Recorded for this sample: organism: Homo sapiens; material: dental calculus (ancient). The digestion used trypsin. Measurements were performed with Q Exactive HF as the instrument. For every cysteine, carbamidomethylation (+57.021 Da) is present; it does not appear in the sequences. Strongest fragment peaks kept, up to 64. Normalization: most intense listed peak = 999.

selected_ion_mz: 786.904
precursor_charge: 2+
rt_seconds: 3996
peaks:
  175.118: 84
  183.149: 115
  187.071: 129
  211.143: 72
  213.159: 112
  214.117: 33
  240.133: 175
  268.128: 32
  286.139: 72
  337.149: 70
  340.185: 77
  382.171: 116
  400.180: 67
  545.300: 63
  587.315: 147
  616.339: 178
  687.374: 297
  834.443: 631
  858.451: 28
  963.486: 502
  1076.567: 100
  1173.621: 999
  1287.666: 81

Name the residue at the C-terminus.
R, arginine.

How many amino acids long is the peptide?
The peptide has 14 residues.

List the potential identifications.
EGVNPLEFAAEQLR
Confidence in the match: 0.99

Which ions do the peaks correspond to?
m/z 175.118: y1
m/z 183.149: internal-PL-CO
m/z 187.071: b2
m/z 211.143: internal-PL
m/z 214.117: internal-VN
m/z 268.128: b3-H2O
m/z 286.139: b3
m/z 340.185: internal-PLE
m/z 382.171: b4-H2O
m/z 400.180: b4
m/z 545.300: y4
m/z 587.315: y10(2+)
m/z 616.339: y5
m/z 687.374: y6
m/z 834.443: y7
m/z 963.486: y8
m/z 1076.567: y9
m/z 1173.621: y10
m/z 1287.666: y11

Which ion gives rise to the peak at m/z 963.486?
The signal at m/z 963.486 is annotated y8: the last 8 residues (EFAAEQLR), charge 1+.